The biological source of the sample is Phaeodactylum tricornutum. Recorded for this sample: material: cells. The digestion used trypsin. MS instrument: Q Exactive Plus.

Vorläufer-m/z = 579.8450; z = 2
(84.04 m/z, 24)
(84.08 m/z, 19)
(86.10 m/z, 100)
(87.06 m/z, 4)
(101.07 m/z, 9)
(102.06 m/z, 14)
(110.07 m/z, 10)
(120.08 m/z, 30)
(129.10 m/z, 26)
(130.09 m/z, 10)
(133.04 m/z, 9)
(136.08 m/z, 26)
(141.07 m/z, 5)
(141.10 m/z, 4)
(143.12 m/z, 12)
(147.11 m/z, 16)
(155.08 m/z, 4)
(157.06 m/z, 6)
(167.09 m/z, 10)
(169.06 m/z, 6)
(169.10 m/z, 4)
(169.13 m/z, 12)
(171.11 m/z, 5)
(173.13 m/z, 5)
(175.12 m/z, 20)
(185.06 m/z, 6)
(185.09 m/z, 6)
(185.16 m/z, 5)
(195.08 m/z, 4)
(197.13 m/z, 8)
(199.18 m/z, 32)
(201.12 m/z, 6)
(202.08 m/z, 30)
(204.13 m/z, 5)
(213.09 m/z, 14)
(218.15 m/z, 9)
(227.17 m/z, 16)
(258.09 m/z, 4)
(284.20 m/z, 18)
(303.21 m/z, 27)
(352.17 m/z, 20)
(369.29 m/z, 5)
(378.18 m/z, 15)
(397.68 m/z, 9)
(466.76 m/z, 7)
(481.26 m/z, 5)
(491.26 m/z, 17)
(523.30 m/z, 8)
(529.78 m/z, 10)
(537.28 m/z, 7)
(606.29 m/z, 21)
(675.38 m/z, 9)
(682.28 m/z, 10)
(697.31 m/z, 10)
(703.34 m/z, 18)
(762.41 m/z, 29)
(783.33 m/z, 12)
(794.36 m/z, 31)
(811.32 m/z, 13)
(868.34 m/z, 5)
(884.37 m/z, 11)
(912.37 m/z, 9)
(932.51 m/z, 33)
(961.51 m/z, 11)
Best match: ILGISSAVDKR
P(correct): 99%
Competing matches: n/a
Formula: C50H91N15O16; Precursor error: -1.2 ppm; Explained intensity: 35%; Backbone bonds with an ion: 7 of 10; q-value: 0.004; Protein match: Acyl-CoA dehydrogenase/oxidase N-terminal domain-containing protein (PTTT1_LOCUS48436, A0A8J9SFM7); Residues: 8-18; Organism: Phaeodactylum tricornutum; Peptide ends: one end was not made by the enzyme; Residues whose order the peaks leave open: S6-D9
Interpreted peaks: 86.10 imm L/I, 932.51 y9, 199.18 a2, 762.41 y7, 303.21 y2, 175.12 y1, 84.08 imm K-NH3, 284.20 b3, 227.17 b2, 675.38 y6, 523.30 y10²⁺, 466.76 y9²⁺